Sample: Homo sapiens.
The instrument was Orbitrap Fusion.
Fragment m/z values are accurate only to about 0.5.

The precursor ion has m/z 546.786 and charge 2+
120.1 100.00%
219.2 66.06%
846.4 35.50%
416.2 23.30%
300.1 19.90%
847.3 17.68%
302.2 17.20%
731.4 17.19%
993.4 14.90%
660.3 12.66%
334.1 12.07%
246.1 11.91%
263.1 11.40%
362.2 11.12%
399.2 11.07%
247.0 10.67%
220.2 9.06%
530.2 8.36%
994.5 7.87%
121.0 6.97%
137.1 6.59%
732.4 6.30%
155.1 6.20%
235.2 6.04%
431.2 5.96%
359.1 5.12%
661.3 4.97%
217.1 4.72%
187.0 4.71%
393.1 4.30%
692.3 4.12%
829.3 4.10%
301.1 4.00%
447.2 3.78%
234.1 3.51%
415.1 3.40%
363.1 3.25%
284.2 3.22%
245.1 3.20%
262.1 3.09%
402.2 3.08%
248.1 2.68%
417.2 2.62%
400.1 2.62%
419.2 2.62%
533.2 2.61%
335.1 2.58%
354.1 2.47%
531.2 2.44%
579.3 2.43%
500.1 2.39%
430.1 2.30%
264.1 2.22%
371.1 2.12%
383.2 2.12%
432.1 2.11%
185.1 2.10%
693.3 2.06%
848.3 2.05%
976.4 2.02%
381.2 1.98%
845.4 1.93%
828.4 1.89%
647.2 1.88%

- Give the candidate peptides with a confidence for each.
  VFDAIMNFK[Label:13C(6)15N(2)]
Probability: 99%

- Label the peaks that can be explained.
  Imm-F 120.1, y1-H2O 137.1, y1 155.1, a2 219.2, b2 247.0, y2-H2O 284.2, y2 302.2, a3 334.1, b3 362.2, b3 M+1 363.1, y3-NH3 399.2, y3-NH3 M+1 400.1, y3 416.2, y3 M+1 417.2, y4-NH3 530.2, y4-NH3 M+1 531.2, y5 660.3, y5 M+1 661.3, y6 731.4, y6 M+1 732.4, y7-H2O 828.4, y7-NH3 829.3, y7 846.4, y7 M+1 847.3, y8-NH3 976.4, y8 993.4, y8 M+1 994.5